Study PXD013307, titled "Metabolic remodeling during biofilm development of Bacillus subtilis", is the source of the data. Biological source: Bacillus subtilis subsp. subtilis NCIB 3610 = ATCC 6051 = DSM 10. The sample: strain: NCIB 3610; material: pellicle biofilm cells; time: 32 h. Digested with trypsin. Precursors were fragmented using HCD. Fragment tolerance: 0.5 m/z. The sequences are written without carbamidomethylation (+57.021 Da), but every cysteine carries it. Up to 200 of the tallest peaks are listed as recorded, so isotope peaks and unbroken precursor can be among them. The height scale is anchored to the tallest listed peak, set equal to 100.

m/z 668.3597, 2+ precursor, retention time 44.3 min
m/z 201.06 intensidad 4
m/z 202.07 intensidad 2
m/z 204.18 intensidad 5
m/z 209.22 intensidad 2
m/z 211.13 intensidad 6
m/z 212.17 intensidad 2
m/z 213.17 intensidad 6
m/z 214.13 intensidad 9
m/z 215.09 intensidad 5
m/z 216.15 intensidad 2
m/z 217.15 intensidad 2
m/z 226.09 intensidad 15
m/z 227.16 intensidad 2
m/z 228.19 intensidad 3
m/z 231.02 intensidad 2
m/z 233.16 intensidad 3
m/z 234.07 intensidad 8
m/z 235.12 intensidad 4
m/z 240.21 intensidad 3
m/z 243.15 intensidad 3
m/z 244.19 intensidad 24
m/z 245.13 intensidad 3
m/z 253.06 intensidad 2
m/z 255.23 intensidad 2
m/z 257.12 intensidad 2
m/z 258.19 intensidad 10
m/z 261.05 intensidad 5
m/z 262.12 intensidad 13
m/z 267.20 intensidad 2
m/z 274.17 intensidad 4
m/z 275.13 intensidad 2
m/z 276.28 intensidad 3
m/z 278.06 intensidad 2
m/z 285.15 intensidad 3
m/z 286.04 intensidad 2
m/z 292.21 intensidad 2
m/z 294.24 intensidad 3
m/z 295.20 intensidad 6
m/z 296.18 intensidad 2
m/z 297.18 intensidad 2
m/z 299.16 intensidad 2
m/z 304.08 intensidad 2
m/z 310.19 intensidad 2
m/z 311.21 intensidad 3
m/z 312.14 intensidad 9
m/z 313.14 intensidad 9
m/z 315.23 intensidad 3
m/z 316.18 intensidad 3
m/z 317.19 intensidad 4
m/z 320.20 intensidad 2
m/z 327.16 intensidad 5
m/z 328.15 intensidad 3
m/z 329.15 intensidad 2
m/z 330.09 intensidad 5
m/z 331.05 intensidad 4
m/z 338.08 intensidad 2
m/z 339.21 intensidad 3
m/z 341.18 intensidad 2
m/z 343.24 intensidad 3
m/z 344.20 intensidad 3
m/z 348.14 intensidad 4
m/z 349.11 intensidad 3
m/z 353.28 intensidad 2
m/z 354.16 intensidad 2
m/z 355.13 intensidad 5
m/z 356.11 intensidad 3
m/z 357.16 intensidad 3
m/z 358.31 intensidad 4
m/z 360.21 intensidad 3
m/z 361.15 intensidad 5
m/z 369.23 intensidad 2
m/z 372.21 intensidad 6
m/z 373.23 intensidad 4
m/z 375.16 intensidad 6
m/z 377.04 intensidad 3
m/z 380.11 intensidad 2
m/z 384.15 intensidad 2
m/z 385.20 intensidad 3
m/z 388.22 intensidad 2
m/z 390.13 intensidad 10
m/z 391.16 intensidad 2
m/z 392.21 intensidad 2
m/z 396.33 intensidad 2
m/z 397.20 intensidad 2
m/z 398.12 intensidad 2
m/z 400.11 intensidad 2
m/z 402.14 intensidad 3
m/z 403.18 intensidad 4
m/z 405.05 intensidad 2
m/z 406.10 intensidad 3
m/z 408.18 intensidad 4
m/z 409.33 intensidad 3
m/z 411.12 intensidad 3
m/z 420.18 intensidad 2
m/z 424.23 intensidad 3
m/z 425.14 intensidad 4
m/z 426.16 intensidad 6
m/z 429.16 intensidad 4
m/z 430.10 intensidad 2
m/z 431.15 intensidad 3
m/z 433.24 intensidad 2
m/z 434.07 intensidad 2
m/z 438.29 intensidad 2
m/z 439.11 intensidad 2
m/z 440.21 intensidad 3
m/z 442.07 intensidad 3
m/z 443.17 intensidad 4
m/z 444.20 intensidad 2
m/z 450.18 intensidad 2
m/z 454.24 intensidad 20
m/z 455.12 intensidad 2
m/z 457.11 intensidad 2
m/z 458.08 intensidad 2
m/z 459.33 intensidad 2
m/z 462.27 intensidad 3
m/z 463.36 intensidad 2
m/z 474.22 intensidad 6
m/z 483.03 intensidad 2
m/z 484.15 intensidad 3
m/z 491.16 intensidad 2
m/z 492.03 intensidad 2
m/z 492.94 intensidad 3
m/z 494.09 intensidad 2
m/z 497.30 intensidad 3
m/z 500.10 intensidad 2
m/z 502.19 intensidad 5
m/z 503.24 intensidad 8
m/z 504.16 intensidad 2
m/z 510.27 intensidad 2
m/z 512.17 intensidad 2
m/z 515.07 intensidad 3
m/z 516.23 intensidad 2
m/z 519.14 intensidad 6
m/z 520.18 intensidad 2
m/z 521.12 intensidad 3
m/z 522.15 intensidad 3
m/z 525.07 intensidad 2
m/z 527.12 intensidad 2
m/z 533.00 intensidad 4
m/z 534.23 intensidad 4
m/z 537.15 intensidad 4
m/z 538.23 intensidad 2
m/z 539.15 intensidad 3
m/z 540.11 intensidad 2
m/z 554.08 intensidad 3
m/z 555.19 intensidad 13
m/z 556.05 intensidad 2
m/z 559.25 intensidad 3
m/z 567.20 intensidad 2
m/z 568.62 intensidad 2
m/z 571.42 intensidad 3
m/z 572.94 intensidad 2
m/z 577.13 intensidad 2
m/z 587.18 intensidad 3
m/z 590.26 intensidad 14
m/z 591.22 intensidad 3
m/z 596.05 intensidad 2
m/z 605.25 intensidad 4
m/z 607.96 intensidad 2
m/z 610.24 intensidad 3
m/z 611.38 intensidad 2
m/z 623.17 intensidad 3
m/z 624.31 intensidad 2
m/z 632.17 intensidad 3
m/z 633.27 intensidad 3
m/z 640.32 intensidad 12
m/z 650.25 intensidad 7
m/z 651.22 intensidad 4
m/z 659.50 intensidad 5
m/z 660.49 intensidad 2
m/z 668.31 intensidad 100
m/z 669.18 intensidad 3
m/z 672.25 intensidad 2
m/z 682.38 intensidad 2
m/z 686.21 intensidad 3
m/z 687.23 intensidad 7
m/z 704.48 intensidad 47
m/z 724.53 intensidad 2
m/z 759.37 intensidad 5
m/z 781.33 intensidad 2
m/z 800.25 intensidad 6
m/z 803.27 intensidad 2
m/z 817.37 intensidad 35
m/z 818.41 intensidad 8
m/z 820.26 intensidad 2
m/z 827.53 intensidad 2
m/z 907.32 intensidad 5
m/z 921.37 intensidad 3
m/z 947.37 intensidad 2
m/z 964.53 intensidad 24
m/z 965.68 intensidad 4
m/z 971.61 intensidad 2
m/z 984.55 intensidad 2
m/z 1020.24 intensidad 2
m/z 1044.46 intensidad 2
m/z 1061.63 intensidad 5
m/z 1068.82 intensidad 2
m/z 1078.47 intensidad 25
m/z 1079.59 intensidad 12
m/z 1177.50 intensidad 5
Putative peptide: SAVNFLNSLQSR - 90%
Monoisotopic mass: 1334.6943 Da
Error: +7.9 ppm
Matched intensity: 26%
Bond coverage: 9 of 11
Protein match: Plipastatin synthase subunit D (ppsD, P94459)
Position in protein: 1659-1670
Protein's organism: Bacillus subtilis
Fragment annotation:
258.19,b3
262.12,y2
355.13,b4-NH3
390.13,y3
391.16,y3 isotope
502.19,b5-NH3
503.24,y4
504.16,y4 isotope
519.14,b5
520.18,b5 isotope
590.26,y5
591.22,y5 isotope
659.50,parent-H2O 2+
704.48,y6
817.37,y7
818.41,y7 isotope
964.53,y8
965.68,y8 isotope
1078.47,y9
1079.59,y9 isotope
1177.50,y10